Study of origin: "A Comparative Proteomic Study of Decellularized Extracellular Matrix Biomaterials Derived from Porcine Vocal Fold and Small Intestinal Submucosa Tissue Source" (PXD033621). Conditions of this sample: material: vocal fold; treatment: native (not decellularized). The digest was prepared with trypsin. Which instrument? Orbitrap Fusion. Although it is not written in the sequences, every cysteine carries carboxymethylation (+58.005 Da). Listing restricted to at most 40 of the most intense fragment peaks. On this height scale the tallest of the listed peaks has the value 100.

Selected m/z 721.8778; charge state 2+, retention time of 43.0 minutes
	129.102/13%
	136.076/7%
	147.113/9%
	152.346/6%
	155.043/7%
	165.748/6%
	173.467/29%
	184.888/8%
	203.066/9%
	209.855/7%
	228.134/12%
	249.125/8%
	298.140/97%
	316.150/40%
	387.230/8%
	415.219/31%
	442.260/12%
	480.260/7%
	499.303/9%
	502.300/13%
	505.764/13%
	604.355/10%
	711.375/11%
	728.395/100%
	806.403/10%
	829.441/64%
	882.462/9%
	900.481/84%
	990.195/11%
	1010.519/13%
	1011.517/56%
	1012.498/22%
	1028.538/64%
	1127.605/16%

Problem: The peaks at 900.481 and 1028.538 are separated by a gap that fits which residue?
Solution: The gap amounts to 128.057; the matching residue is glutamine (Q) at residue mass 128.059.

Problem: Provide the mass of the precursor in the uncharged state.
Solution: The calculation (m/z − 1.00728) × 2 returns 1441.741 Da.

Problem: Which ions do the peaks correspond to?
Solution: 147.113 = y1 | 502.300 = y4 | 728.395 = y6 | 829.441 = y7 | 900.481 = y8 | 1028.538 = y9 | 1127.605 = y10 | 203.066 = b2 | 316.150 = b3 | 415.219 = b4 | 129.102 = y1-H2O | 711.375 = y6-NH3 | 882.462 = y8-H2O | 1010.519 = y9-H2O | 1011.517 = y9-NH3 | 505.764 = y9-H2O²⁺ | 298.140 = b3-H2O | 228.134 = int. VQ

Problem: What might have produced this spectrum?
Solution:
1. DSLVQATPENIQK, 99%

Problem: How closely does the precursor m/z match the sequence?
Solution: With a calculated m/z of 721.8779, the error comes to -0.2 ppm.

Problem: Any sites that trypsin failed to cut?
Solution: No, none.

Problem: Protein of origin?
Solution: Inter-alpha-trypsin inhibitor heavy chain H3 (ITIH3, A0A8D1VC03), residues 334 to 346; number of other genes with the same peptide: 7.

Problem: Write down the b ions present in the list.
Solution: b2, b3 and b4.